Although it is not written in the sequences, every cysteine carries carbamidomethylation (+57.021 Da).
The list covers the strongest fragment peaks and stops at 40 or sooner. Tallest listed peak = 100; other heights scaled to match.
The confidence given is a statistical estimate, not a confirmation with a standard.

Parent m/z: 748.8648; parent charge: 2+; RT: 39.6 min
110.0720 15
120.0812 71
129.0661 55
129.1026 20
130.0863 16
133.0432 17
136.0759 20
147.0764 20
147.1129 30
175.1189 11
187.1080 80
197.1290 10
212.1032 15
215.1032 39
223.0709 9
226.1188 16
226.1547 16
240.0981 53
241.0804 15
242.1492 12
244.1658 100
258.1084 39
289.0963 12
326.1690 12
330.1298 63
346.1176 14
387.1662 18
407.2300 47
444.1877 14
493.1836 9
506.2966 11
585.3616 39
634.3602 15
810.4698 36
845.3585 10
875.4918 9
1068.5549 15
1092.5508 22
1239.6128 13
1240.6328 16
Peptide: EQFGCQIQVYPK
Estimated confidence: 99%
Next best: n/a
Modified residues: only the fixed ones
Calculated mass: 1495.7129 Da
Explained intensity: 57%
Bond coverage: 8 of 11
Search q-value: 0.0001
Residues whose order the peaks leave open: E1-Q2, G4-C5, Q6-I7
Assignments: 120.0812 imm F, 129.1026 y(1)-H2O, 130.0863 y(1)-NH3, 133.0432 imm C(cam), 136.0759 imm Y, 147.1129 y(1), 226.1547 y(2)-H2O, 240.0981 b(2)-H2O, 241.0804 b(2)-NH3, 242.1492 int QI, 244.1658 y(2), 258.1084 b(2), 289.0963 int CQ, 346.1176 int GCQ, 387.1662 b(3)-H2O, 407.2300 y(3), 444.1877 b(4)-H2O, 493.1836 int QFGC, 506.2966 y(4), 634.3602 y(5), 845.3585 b(7)-H2O, 875.4918 y(7), 1092.5508 y(9), 1239.6128 y(10)

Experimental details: The runs appear to be proteomic (1 µg total) injections of what may be sand samples, possibly extracted with acetic acid. They fall into two groups (e1 and e2) with three runs each. Protease used: trypsin. MS/MS fragmentation: HCD.